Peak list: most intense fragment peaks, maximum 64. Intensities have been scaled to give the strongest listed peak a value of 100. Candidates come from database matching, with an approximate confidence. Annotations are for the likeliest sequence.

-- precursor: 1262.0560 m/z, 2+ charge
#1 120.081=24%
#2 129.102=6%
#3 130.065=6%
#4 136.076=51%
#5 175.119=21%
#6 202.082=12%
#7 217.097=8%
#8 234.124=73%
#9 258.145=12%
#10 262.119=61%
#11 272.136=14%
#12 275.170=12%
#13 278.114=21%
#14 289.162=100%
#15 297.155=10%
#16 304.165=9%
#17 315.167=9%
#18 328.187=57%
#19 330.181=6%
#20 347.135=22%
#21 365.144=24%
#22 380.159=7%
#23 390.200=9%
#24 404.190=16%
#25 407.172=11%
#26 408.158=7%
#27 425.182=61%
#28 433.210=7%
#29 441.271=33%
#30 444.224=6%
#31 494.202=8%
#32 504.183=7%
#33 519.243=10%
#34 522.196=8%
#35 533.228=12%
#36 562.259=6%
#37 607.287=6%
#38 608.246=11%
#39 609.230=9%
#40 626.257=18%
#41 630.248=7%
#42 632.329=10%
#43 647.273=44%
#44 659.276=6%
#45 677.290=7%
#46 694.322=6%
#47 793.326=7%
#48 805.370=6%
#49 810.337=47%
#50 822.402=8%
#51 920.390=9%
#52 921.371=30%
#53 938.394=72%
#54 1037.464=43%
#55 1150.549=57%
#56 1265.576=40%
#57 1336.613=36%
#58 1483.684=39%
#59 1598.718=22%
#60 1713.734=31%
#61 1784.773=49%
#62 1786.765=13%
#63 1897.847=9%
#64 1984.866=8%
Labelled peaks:
120.081 → imm. F
136.076 → imm. Y
175.119 → y_1+
202.082 → internal-NS
234.124 → a_2+
262.119 → b_2+
272.136 → y_2-NH3+
278.114 → internal-YN
289.162 → y_2+
297.155 → internal-NSI-H2O
315.167 → internal-NSI
328.187 → internal-DLV
347.135 → internal-YNS-H2O
365.144 → internal-YNS
404.190 → y_3+
407.172 → b_3-H2O+
408.158 → b_3-NH3+
425.182 → b_3+
522.196 → b_4-NH3+
533.228 → y_4+
608.246 → b_5-H2O+
609.230 → b_5-NH3+
626.257 → b_5+
630.248 → y_5-NH3+
647.273 → y_5+
810.337 → y_6+
920.390 → y_7-H2O+
921.371 → y_7-NH3+
938.394 → y_7+
1037.464 → y_8+
1150.549 → y_9+
1265.576 → y_10+
1336.613 → y_11+
1483.684 → y_12+
1598.718 → y_13+
1713.734 → y_14+
1784.773 → y_15+
1897.847 → y_16+
Top hit: NFYNSIADDFADLVQYNEDNR
Probability correct: 99%
Modified residues: none
Chemical formula: C110H155N29O40
Calculated mass: 2522.0986 Da
Precursor error: -0.5 ppm
Matched intensity: 84%
Cleavages seen: 18 of 20
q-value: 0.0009
Residues the ladder does not order: N1-F2, N4-S5

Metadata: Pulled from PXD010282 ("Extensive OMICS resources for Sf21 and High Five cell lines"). Organisms in this study: Spodoptera frugiperda and Trichoplusia ni. Conditions of this sample: strain: Sf21; material: cells; extract: tryptic peptides, high pH reversed-phase prefractionated; method: MaxQuant Andromeda peak list, HCD FTMS. Proteolysis was carried out with trypsin. These are deconvoluted peaks, so an ion of higher charge, the precursor included, can appear at its 1+ m/z.